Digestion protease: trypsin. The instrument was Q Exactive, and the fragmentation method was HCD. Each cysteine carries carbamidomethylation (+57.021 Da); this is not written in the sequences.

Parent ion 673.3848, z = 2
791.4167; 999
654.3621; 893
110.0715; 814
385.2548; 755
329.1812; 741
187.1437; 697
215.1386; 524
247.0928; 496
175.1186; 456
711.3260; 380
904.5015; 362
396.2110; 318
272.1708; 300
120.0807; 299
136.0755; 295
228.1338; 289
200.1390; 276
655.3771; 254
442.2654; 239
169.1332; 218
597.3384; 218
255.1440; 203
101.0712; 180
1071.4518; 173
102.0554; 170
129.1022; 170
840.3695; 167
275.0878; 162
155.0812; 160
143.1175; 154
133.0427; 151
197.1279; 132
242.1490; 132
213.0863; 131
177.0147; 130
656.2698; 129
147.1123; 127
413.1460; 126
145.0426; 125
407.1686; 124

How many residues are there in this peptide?
Its length is 12 residues.

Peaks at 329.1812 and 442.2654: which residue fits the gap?
Difference 113.0842, in line with leucine or isoleucine (L/I) (residue mass 113.0841).

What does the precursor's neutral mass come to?
Evaluating 2 × (m/z − 1.00728) gives 1344.755 Da.

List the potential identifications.
1) TLNLLHGPDLPR [99%]

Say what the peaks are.
791.42 = y7, 654.36 = y6, 110.07 = imm H, 385.25 = y3, 329.18 = b3, 187.14 = a2, 215.14 = b2, 175.12 = y1, 904.50 = y8, 396.21 = y7++, 272.17 = y2, 228.13 = int(LN), 200.14 = int(LN-CO), 442.27 = b4, 597.34 = y5, 255.14 = y2-NH3, 155.08 = int(GP), 197.13 = b2-H2O, 213.09 = int(PD), 407.17 = int(HGPD)

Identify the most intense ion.
That peak, m/z 791.4167, is y7: the last 7 residues (HGPDLPR), charge 1+.

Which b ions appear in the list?
b2, b3 and b4.